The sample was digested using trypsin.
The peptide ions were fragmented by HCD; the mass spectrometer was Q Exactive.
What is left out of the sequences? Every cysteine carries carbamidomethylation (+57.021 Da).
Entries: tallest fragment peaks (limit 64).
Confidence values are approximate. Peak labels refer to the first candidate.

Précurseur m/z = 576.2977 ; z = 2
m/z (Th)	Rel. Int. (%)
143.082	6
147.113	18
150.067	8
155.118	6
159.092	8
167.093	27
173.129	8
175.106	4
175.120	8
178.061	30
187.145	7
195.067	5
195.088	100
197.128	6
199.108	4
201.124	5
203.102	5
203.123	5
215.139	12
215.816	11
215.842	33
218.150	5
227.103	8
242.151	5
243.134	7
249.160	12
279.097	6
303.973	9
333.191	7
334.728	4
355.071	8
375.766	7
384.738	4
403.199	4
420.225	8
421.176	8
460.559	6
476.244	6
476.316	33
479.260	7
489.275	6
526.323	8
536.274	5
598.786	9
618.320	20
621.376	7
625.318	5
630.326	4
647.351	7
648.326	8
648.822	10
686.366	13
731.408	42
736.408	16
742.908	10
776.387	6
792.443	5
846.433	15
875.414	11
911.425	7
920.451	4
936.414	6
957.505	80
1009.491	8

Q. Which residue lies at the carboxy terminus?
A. It is lysine (K).

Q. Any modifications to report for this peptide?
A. No, none to report.

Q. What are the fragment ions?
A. y1 +K = 147.113 | y2 +W = 333.191 | y3 +S = 420.225 | y6 +PTI = 731.408 | y8 +PE = 957.505 | y8(2+) = 479.260 | b2 +GH = 195.088 | y3-NH3 = 403.199 | a2 = 167.093 | PEPTIS internal = 625.318 | Imm-W = 159.092

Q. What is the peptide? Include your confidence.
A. GHPEPTISWK, probability 99%

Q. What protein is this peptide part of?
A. Roundabout guidance receptor 1 (ROBO1, A0AAA9SYD9), residues 196 to 205.